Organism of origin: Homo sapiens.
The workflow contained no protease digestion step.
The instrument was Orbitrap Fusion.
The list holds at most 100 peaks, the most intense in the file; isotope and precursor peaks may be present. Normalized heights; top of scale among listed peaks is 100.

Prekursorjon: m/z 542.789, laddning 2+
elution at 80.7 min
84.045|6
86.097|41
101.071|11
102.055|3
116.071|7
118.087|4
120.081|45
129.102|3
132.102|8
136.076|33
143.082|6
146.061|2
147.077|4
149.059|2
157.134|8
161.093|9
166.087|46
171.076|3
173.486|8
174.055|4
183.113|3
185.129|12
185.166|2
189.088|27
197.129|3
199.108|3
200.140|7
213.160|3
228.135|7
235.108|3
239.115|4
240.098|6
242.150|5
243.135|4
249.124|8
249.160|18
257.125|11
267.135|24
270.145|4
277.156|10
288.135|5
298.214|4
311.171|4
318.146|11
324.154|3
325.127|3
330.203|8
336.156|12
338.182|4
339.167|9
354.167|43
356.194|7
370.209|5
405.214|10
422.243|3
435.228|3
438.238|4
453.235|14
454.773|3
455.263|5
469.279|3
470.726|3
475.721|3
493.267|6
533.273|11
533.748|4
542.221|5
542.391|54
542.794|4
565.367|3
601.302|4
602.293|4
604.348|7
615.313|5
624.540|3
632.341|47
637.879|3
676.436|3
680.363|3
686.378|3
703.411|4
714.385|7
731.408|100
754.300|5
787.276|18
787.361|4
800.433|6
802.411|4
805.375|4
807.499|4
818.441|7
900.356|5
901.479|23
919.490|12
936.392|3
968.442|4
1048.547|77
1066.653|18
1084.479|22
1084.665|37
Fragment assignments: 166.087 is y1 | 267.135 is y2 | 354.167 is y3 | 453.235 is y4 | 680.363 is y6 | 277.156 is b2 | 405.214 is b3 | 533.273 is b4 | 632.341 is b5 | 731.408 is b6 | 818.441 is b7 | 919.490 is b8 | 249.124 is y2-H2O | 336.156 is y3-H2O | 435.228 is y4-H2O | 615.313 is b5-NH3 | 714.385 is b6-NH3 | 800.433 is b7-H2O | 901.479 is b8-H2O | 249.160 is a2 | 604.348 is a5 | 703.411 is a6 | 161.093 is int ST-CO | 171.076 is int ST-H2O | 189.088 is int ST | 200.140 is int QV-CO | 228.135 is int QV | 242.150 is int LQ | 257.125 is int QQ | 356.194 is int QQV | 370.209 is int LQQ | 455.263 is int QQVV | 469.279 is int LQQV | 84.045 is imm(Q-NH3) | 86.097 is imm(L/I) | 101.071 is imm(Q) | 120.081 is imm(F) | 136.076 is imm(Y)
Sequence: YLQQVVSTF (99%)
Formula: C51H77N11O15
Bond coverage: 7 of 8
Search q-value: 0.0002
Protein: F-box only protein 22 (FBXO22, Q8NEZ5)
Residues the ladder does not order: Y1-L2